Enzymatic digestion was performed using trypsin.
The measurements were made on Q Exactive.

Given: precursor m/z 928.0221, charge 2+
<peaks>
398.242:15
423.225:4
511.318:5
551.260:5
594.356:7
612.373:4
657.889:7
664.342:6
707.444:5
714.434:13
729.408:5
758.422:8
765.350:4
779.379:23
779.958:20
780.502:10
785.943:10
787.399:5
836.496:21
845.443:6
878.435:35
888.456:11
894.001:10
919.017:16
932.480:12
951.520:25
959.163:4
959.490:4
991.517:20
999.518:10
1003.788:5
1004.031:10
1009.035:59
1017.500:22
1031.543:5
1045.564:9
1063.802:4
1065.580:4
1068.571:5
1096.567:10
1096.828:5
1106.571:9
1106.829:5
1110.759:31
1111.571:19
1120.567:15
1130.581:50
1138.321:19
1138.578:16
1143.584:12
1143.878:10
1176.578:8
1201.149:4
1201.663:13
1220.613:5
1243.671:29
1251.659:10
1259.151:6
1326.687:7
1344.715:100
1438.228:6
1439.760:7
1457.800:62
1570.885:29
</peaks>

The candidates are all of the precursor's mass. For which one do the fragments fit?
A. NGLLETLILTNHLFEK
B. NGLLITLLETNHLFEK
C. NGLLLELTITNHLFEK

It is B, NGLLITLLETNHLFEK. Compare the matched b and y ions: 8 for A, 14 for B and 10 for C.

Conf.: very high
Fragment assignments: b4 398.242, y3 423.225, b5 511.318, b6-H2O 594.356, b6 612.373, y11-NH3(2+) 664.342, b7-H2O 707.444, y12(2+) 729.408, y13(2+) 785.943, y6 787.399, y7 888.456, precursor-H2O(2+) 919.017, y8 1017.500, y9 1130.581, y10 1243.671, y11-H2O 1326.687, y11 1344.715, y12 1457.800, y13 1570.885